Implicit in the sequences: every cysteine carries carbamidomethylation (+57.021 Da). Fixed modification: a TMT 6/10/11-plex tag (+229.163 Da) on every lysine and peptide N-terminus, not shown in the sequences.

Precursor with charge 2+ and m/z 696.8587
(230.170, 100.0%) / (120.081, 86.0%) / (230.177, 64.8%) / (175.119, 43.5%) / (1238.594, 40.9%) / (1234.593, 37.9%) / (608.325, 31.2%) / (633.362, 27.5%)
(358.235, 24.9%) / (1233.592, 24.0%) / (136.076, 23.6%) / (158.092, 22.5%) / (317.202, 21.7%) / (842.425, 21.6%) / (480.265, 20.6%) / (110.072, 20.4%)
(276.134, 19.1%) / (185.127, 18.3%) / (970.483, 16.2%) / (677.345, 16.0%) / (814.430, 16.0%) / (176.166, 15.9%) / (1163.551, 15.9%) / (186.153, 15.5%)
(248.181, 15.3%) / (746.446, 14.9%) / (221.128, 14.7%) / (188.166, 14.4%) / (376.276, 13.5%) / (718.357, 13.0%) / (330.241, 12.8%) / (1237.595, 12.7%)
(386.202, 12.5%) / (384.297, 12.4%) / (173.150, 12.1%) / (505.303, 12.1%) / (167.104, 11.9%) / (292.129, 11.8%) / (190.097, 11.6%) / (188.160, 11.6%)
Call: SYQSFQTFR
Chance of being right: 99%
Chemical formula: C61[13C]4H94N15[15N]O18
Calculated mass: 1391.7037 Da
Intensity explained: 44%
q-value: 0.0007
Order not fixed by the main ion series: S4-F5, T7-F8
Explained peaks: tag ion at 230.170; imm(F) at 120.081; y(1) at 175.119; b(3) at 608.325; imm(Y) at 136.076; y(1)-17 at 158.092; b(1) at 317.202; b(5) at 842.425; b(2) at 480.265; b(6) at 970.483; b(4)-18 at 677.345; a(5) at 814.430

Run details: The biological source of the sample is Homo sapiens. enzyme=trypsin. Acquisition: HCD on Q Exactive HF.